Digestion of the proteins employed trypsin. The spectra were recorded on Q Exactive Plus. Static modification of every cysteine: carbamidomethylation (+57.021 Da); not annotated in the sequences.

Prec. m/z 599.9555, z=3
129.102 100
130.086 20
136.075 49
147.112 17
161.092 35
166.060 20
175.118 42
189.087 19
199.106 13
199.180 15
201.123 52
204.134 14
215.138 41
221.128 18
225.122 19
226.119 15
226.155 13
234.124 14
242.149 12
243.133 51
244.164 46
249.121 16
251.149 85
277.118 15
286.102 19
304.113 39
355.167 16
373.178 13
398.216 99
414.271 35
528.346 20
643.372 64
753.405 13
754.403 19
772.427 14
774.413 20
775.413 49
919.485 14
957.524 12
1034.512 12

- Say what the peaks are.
  147.112: y1; 244.164: y2; 528.346: y5; 643.372: y6; 919.485: y8; 1034.512: y9; 189.087: b2; 304.113: b3; 129.102: y1-H2O; 130.086: y1-NH3; 226.155: y2-H2O; 754.403: y7-H2O; 286.102: b3-H2O; 161.092: a2

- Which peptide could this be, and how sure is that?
  TSDIFEADFEN(+0.98)GVKPK
Match confidence: 98%

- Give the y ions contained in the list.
  y1, y2, y5, y6, y8 and y9.

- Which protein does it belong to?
  Unconventional prefoldin RPB5 interactor (Uri1, Q3TLD5), residues 185 to 200.